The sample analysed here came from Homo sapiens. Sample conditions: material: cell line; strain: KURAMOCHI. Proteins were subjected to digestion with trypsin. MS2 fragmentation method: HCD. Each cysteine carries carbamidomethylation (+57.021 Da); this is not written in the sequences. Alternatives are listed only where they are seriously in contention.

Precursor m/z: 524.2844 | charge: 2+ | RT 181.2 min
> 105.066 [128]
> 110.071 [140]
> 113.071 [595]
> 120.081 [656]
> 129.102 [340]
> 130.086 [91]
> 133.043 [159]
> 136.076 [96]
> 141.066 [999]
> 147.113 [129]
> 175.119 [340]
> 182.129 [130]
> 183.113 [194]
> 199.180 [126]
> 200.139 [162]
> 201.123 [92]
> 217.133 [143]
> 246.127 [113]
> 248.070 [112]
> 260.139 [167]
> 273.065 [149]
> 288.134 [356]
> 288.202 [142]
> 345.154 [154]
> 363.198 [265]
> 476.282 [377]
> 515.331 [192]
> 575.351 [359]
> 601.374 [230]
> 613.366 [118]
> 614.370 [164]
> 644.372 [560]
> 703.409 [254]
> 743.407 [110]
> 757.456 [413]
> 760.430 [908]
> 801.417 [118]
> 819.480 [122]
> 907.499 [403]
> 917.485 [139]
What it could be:
* [+43.0058]-PFGQVISTR, probability 0.99
Molecular formula: C46H74N14O14
Theoretical neutral mass: 1046.5509 Da
Matched intensity: 60%
Cleavages seen: 7 of 8
Precursor neutral mass: 1046.554 Da
Ion assignments: 113.071 [a1], 120.081 [imm F], 141.066 [b1], 175.119 [y1], 183.113 [int. IS-H2O], 201.123 [int. IS], 260.139 [a2], 288.134 [b2], 345.154 [b3], 363.198 [y3], 476.282 [y4], 575.351 [y5], 703.409 [y6], 743.407 [y7-NH3], 760.430 [y7], 907.499 [y8]